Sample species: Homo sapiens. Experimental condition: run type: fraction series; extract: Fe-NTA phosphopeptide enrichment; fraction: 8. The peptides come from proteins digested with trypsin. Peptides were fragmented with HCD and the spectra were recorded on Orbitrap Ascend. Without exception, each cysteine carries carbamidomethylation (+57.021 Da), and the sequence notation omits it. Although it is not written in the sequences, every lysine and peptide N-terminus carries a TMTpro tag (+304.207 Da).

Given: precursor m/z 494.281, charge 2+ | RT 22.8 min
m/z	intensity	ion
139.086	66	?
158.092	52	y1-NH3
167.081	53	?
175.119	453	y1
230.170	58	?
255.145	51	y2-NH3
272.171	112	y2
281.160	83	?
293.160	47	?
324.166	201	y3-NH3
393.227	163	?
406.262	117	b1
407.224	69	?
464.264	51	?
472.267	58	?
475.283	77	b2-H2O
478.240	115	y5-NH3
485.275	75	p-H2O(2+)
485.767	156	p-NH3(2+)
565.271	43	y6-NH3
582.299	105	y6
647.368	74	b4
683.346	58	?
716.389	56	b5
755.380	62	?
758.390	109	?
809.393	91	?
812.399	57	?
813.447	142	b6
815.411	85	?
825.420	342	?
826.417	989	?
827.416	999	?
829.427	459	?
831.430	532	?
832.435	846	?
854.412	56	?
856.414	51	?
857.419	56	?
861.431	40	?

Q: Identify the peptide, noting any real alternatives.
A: TSPGS(-h2o)PR - strong

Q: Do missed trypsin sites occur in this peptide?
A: Missed cleavages: none.

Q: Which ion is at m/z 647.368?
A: m/z 647.368 is labelled b4, which refers to the first 4 residues (TSPG), charge 1+.

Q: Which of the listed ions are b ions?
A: b1, b4, b5 and b6.

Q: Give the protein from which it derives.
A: Coiled-coil domain-containing protein 86 (CCDC86, Q9H6F5), residues 65 to 71 (not unique: other genes encoding it, 1).